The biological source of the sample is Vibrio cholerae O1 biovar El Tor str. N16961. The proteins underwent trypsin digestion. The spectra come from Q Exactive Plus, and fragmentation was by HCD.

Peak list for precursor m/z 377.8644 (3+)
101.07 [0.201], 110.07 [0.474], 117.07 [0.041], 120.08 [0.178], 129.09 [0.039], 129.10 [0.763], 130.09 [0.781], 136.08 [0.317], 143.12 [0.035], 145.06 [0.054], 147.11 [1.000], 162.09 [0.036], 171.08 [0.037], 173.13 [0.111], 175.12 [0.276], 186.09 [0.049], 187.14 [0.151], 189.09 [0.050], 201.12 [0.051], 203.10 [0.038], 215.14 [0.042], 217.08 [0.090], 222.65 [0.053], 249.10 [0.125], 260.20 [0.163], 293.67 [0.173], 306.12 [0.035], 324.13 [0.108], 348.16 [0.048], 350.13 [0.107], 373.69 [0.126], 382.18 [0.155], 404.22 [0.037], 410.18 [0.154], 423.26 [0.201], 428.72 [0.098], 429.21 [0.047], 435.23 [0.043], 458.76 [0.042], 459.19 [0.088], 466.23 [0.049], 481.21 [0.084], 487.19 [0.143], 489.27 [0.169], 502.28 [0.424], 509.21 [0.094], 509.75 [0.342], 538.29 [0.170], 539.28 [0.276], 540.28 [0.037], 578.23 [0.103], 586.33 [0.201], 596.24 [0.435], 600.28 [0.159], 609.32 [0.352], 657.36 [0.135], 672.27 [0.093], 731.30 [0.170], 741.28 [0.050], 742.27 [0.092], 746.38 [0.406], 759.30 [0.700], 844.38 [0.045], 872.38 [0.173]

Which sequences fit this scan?
ISGQHADYIK
Assignment confidence: 99%
Also possible: -

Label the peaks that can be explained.
147.11: y1, 260.20: y2, 423.26: y3, 538.29: y4, 609.32: y5, 746.38: y6, 373.69: y6 2+, 466.23: y8 2+, 509.75: y9 2+, 201.12: b2, 872.38: b8, 129.10: y1-H2O, 130.09: y1-NH3, 428.72: y7-H2O 2+, 429.21: y7-NH3 2+, 173.13: a2, 117.07: internal SG-CO, 145.06: internal SG, 186.09: internal GQ, 324.13: internal HAD, 350.13: internal ADY, 410.18: internal SGQH, 487.19: internal HADY, 101.07: immonium Q, 110.07: immonium H, 136.08: immonium Y